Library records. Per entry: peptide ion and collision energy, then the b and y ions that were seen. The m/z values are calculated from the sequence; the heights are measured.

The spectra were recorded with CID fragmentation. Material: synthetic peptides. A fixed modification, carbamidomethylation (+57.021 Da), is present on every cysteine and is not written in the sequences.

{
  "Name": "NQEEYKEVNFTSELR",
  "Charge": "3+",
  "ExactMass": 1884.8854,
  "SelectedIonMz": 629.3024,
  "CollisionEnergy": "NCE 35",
  "ms2": [[209.126, 2, "y3(2+)"], [243.109, 11, "b2"], [288.203, 3, "y2"], [303.166, 1, "y5(2+)"], [372.151, 5, "b3"], [376.701, 3, "y6(2+)"], [417.246, 4, "y3"], [433.722, 3, "y7(2+)"], [461.201, 3, "b7(2+)"], [483.256, 3, "y8(2+)"], [501.194, 6, "b4"], [504.278, 22, "y4"], [510.735, 7, "b8(2+)"], [567.757, 13, "b9(2+)"], [605.325, 34, "y5"], [611.825, 28, "y10(2+)"], [641.291, 6, "b10(2+)"], [664.257, 5, "b5"], [691.815, 7, "b11(2+)"], [693.357, 17, "y11(2+)"], [752.394, 16, "y6"], [757.878, 12, "y12(2+)"], [822.399, 100, "y13(2+)"], [866.437, 19, "y7"], [921.395, 6, "b7"], [1020.463, 5, "b8"], [1094.548, 1, "y9"], [1134.506, 2, "b9"]]
}

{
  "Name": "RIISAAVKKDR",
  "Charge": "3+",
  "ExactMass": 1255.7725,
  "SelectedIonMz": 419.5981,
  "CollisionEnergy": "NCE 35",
  "ms2": [[135.600, 2, "b2(2+)"], [175.119, 80, "y1"], [209.624, 2, "y3(2+)"], [270.192, 1, "b2"], [273.672, 22, "y4(2+)"], [290.146, 18, "y2"], [306.695, 4, "b6(2+)"], [323.206, 16, "y5(2+)"], [356.229, 1, "b7(2+)"], [358.724, 12, "y6(2+)"], [394.243, 8, "y7(2+)"], [437.759, 3, "y8(2+)"], [470.309, 6, "b4"], [484.324, 13, "b9(2+)"], [494.301, 8, "y9(2+)"], [541.346, 100, "b5"], [546.336, 69, "y4"], [550.843, 18, "y10(2+)"], [612.383, 73, "b6"], [645.404, 15, "y5"], [711.451, 56, "b7"], [716.441, 4, "y6"], [839.546, 8, "b8"], [874.510, 2, "y8"]]
}

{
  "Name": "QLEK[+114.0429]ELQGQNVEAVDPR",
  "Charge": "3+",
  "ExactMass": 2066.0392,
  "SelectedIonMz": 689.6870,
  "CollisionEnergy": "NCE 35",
  "ms2": [[242.150, 2, "b2"], [272.172, 100, "y2"], [371.193, 3, "b3"], [387.199, 9, "y3"], [428.232, 1, "b6(2+)"], [450.233, 1, "y8(2+)"], [486.267, 7, "y4"], [492.261, 2, "b7(2+)"], [514.262, 2, "y9(2+)"], [520.772, 1, "b8(2+)"], [542.773, 5, "y10(2+)"], [557.304, 17, "y5"], [584.801, 3, "b9(2+)"], [606.802, 7, "y11(2+)"], [613.330, 3, "b4"], [641.823, 5, "b10(2+)"], [663.344, 4, "y12(2+)"], [727.865, 2, "y13(2+)"], [742.373, 3, "b5"], [755.878, 11, "b12(2+)"], [785.415, 10, "y7"], [791.397, 7, "b13(2+)"], [840.931, 21, "b14(2+)"], [848.934, 4, "y14(2+)"], [855.457, 4, "b6"], [898.445, 67, "b15(2+)"], [899.458, 63, "y8"], [913.456, 12, "y15(2+)"], [983.516, 6, "b7"], [1040.537, 1, "b8"], [1084.538, 4, "y10"], [1168.596, 2, "b9"], [1381.707, 2, "b11"]]
}